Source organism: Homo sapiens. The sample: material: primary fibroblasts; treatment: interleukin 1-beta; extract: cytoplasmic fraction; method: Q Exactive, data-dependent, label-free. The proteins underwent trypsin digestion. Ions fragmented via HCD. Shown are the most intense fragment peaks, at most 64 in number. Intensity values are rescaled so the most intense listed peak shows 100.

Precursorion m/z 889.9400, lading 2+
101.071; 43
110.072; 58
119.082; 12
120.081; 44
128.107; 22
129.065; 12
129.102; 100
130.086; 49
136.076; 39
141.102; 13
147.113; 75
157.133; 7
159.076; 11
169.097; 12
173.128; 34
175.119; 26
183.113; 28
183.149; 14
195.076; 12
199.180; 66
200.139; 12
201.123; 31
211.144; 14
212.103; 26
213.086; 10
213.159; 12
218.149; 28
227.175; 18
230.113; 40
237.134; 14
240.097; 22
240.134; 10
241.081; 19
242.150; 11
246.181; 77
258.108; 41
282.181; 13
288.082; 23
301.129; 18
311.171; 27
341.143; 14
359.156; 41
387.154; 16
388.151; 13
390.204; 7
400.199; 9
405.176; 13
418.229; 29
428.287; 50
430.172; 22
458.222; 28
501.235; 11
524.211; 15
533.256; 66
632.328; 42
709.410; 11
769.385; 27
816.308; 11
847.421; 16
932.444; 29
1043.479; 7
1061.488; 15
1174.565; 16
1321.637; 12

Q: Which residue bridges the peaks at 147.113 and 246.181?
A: Gap 99.068: valine (V), residue mass 99.068.

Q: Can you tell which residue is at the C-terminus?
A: K = lysine.

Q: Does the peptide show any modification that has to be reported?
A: Yes, this peptide carries deamidation on N11.

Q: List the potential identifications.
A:
1. VTQEFLEYHVN[+0.9840]GDVK	probable, 90%

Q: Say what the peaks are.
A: Imm-Q = 101.071; Imm-H = 110.072; Imm-F = 120.081; y1-18 = 129.102; y1-17 = 130.086; Imm-Y = 136.076; y1 = 147.113; a2 = 173.128; b2-18 = 183.113; b2 = 201.123; internal TQ-18 = 212.103; internal TQ = 230.113; internal HV = 237.134; internal QE-18 = 240.097; y2 = 246.181; internal QE = 258.108; internal N[+0.9840]GD = 288.082; internal YH = 301.129; b3-18 = 311.171; internal TQE-18 = 341.143; internal TQE = 359.156; internal EFL = 390.204; internal YHV = 400.199; internal QEF = 405.176; y4 = 418.229; internal EYH = 430.172; b4 = 458.222; y5 = 533.256; y6 = 632.328; y7 = 769.385; b7 = 847.421; y8 = 932.444; y9-18 = 1043.479; y9 = 1061.488; y10 = 1174.565; y11 = 1321.637